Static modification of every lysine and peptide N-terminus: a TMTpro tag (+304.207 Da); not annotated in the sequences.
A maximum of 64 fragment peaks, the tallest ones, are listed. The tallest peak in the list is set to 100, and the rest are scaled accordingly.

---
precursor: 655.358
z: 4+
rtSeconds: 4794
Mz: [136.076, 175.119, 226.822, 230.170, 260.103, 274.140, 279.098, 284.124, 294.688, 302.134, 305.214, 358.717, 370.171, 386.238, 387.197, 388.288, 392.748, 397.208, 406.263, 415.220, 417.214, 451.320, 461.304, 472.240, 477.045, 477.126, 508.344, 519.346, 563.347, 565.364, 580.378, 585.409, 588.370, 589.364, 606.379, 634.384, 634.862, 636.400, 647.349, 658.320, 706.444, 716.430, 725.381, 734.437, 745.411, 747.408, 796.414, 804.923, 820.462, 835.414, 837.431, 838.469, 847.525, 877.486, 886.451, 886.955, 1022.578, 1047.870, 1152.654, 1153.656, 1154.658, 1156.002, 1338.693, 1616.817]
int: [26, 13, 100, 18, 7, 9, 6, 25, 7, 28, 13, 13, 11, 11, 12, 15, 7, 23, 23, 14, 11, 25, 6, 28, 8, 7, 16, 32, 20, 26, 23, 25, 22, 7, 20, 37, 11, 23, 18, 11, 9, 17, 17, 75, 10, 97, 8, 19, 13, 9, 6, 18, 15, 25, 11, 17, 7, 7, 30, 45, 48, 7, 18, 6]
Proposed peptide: TISQLYDPEKGMFLPDR
Match confidence: very high, 99%
Molecular formula: C106[13C]14H190N24[15N]4O34S
Calculated monoisotopic mass: 2617.4071 Da
Bonds covered: 11 of 16
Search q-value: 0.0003
Observed mass: 2617.403 Da
What each peak is:
* 136.076 = immonium Y
* 175.119 = y1
* 305.214 = whole tag
* 370.171 = y3-NH3
* 387.197 = y3
* 406.263 = b1
* 519.346 = b2
* 588.370 = b3-H2O
* 606.379 = b3
* 647.349 = y5
* 706.444 = a4
* 716.430 = b4-H2O
* 734.437 = b4
* 747.408 = y10++
* 796.414 = y11-NH3++
* 804.923 = y11++
* 835.414 = y7
* 847.525 = b5
* 886.451 = y12++
* 886.955 = y12++ isotope

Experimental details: Proteins were proteolysed with trypsin. Data acquired on Orbitrap Fusion Lumos.